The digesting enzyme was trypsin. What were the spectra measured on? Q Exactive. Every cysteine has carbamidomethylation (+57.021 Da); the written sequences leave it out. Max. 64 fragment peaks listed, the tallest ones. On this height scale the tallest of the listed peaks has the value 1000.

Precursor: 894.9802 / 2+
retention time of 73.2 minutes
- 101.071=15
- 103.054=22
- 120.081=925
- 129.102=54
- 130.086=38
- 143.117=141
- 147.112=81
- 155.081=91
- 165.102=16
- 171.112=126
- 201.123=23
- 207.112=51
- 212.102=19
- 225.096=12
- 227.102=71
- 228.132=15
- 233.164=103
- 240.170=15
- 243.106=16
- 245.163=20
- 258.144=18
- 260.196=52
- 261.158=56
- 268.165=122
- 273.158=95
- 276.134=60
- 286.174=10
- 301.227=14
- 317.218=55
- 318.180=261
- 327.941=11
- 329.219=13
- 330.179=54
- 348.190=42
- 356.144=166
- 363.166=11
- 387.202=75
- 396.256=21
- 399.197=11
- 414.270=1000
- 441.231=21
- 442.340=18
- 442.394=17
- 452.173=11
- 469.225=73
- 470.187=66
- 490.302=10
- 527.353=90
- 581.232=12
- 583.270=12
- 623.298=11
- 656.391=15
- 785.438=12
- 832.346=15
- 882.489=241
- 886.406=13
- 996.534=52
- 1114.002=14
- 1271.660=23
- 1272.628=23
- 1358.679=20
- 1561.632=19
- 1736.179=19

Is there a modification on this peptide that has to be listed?
Modifications to report: none.

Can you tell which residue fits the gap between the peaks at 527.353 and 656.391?
It works out to 129.038, which fits glutamate (E) (residue mass 129.043).

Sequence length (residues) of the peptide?
16 residues in total.

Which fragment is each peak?
mz,ion
147.112,y(1) +K
260.196,y(2) +L
317.218,y(3) +G
414.270,y(4) +P
527.353,y(5) +I
656.391,y(6) +E
785.438,y(7) +E
882.489,y(8) +P
996.534,y(9) +N
1271.660,y(11) +FQ
1358.679,y(12) +S
171.112,b(2) +GI
318.180,b(3) +F
129.102,y(1)-H2O
130.086,y(1)-NH3
396.256,y(4)-H2O
143.117,a(2)
155.081,internal PG
201.123,internal LS
212.102,internal NP
227.102,internal PE
233.164,internal IF-CO
243.106,internal QN
261.158,internal IF
268.165,internal IPG
276.134,internal FQ
330.179,internal FLS-H2O
348.190,internal FLS
356.144,internal PEE
363.166,internal SFQ
469.225,internal PEEI
470.187,internal NPEE
623.298,internal PEEIPG
101.071,immonium Q
120.081,immonium F

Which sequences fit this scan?
1. GIFLSFQNPEEIPGLK, probability 99%

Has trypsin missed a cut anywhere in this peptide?
No site was missed.

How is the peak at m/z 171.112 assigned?
The ion at m/z 171.112 is b(2), corresponding to the first 2 residues (GI), charge 1+.

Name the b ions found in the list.
b2 and b3.